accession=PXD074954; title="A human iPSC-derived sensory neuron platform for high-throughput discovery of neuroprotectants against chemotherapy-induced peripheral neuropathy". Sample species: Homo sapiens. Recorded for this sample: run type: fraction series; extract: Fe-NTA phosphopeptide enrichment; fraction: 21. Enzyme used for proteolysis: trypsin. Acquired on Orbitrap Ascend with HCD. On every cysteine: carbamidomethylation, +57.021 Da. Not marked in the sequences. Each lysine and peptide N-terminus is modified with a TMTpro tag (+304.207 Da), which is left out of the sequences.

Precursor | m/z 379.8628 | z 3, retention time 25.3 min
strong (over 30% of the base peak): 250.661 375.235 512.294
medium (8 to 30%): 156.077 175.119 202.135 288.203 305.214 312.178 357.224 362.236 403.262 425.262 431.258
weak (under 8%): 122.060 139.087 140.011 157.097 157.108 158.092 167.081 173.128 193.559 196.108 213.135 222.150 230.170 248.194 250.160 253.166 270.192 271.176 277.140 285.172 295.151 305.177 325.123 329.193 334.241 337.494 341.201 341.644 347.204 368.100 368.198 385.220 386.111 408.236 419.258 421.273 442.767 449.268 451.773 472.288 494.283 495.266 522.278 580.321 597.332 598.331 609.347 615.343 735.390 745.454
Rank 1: GS(ph)PSLRH 95%
Modified residues: phosphorylation on S2; Precursor mass error: +0.1 ppm; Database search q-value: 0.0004; Protein: TBC1 domain family member 14 (TBC1D14, Q9P2M4); Location: 687-693; Neutral mass: 1136.567 Da; Residues whose order the peaks leave open: none
Interpreted peaks:
156.077,y1
213.135,y3++
295.151,y2-NH3
305.177,y5++
305.214,cleaved tag
312.178,y2
334.241,a1
347.204,parent-H3PO4+++
357.224,int(SLR)
362.236,b1
408.236,y3-NH3
425.262,y3
431.258,b2-H3PO4
442.767,b6-H3PO4++
494.283,y4-H2O
495.266,y4-NH3
512.294,y4
609.347,y5
615.343,b4-H3PO4